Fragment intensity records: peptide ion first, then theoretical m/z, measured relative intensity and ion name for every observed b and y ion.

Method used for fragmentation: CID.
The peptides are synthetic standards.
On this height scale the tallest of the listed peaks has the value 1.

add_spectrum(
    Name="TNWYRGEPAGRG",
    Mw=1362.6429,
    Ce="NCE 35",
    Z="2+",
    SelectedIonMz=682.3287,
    data=[(457.252,1.000,"y5"),(907.406,0.838,"b7"),(644.813,0.397,"b11^2"),(643.316,0.354,"y7"),(721.342,0.130,"b5"),(1132.517,0.111,"b10"),(631.805,0.090,"y11^2"),(1075.496,0.079,"b9"),(574.783,0.065,"y10^2"),(402.177,0.061,"b3"),(216.098,0.057,"b2"),(586.294,0.049,"y6"),(400.212,0.044,"y8^2"),(778.363,0.035,"b6"),(289.162,0.022,"y3"),(322.162,0.021,"y7^2"),(481.744,0.016,"y9^2"),(538.251,0.015,"b9^2"),(1004.458,0.015,"b8"),(962.480,0.011,"y9"),(232.140,0.010,"y2"),(360.199,0.008,"y4"),(565.241,0.008,"b4"),(454.206,0.007,"b7^2"),(1148.560,0.002,"y10")]
)

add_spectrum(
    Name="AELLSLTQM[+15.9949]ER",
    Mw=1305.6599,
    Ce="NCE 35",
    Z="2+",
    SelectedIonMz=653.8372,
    data=[(880.419,1.000,"y7"),(680.303,0.952,"y5"),(579.255,0.400,"y4"),(553.797,0.398,"y9^2"),(314.171,0.354,"b3"),(793.387,0.344,"y6"),(627.371,0.311,"b6"),(993.503,0.264,"y8"),(427.255,0.257,"b4"),(451.197,0.256,"y3"),(514.287,0.150,"b5"),(497.255,0.126,"y8^2"),(728.419,0.124,"b7"),(1132.555,0.107,"b10"),(304.162,0.092,"y2"),(201.087,0.082,"b2"),(1003.513,0.080,"b9"),(856.477,0.075,"b8"),(1106.587,0.053,"y9"),(618.319,0.016,"y10^2"),(440.713,0.010,"y7^2"),(397.197,0.008,"y6^2")]
)

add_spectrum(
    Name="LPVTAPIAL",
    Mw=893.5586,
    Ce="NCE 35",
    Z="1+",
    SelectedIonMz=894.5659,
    data=[(413.276,1.000,"y4"),(482.297,0.987,"b5"),(763.471,0.919,"b8"),(692.434,0.546,"b7"),(585.361,0.225,"y6"),(484.313,0.204,"y5"),(579.350,0.153,"b6"),(781.482,0.118,"y8"),(411.260,0.051,"b4"),(310.213,0.030,"b3"),(684.429,0.027,"y7"),(316.223,0.007,"y3")]
)

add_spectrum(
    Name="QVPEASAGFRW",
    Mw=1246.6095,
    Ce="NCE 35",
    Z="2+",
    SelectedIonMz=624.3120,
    data=[(510.749,1.000,"y9^2"),(1020.490,0.667,"y9"),(228.134,0.111,"b2"),(565.288,0.108,"y4"),(723.357,0.107,"y6"),(522.267,0.081,"b10^2"),(636.325,0.071,"y5"),(361.198,0.067,"y2"),(508.267,0.066,"y3"),(794.394,0.046,"y7"),(560.283,0.021,"y10^2"),(683.336,0.016,"b7"),(362.182,0.014,"y6^2"),(205.097,0.014,"y1"),(887.426,0.013,"b9"),(525.267,0.013,"b5"),(1043.527,0.010,"b10"),(923.437,0.008,"y8"),(612.299,0.008,"b6"),(454.230,0.007,"b4"),(740.357,0.005,"b8"),(325.187,0.004,"b3"),(397.701,0.001,"y7^2"),(462.222,0.001,"y8^2"),(1119.558,0.001,"y10")]
)

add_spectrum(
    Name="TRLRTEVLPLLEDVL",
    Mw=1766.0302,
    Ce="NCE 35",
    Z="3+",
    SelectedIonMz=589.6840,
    data=[(768.941,1.000,"b13^2"),(818.475,0.663,"b14^2"),(646.906,0.110,"b11^2"),(711.427,0.102,"b12^2"),(475.240,0.083,"y4"),(485.296,0.043,"b8^2"),(533.822,0.025,"b9^2"),(798.461,0.012,"y7"),(346.197,0.010,"y3"),(428.754,0.010,"b7^2"),(231.170,0.007,"y2"),(969.584,0.006,"b8"),(856.500,0.004,"b7"),(527.341,0.003,"b4"),(379.219,0.003,"b6^2"),(1066.637,0.002,"b9"),(628.389,0.001,"b5"),(701.408,0.001,"y6"),(911.545,0.001,"y8"),(258.156,0.001,"b2"),(757.432,0.001,"b6"),(314.698,0.001,"b5^2"),(371.240,0.001,"b3"),(264.174,0.001,"b4^2")]
)

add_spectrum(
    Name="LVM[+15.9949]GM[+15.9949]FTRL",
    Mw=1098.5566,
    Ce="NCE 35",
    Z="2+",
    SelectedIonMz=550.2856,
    data=[(444.209,1.000,"y7^2"),(887.411,0.622,"y7"),(740.376,0.560,"y6"),(484.738,0.482,"b8^2"),(493.744,0.227,"y8^2"),(360.195,0.170,"b3"),(536.319,0.148,"y4"),(288.203,0.131,"y2"),(389.251,0.124,"y3"),(213.160,0.115,"b2"),(683.354,0.061,"y5"),(812.368,0.050,"b7"),(564.252,0.043,"b5"),(711.320,0.037,"b6"),(417.217,0.016,"b4"),(986.480,0.012,"y8"),(342.181,0.010,"y5^2"),(968.469,0.005,"b8"),(370.692,0.003,"y6^2")]
)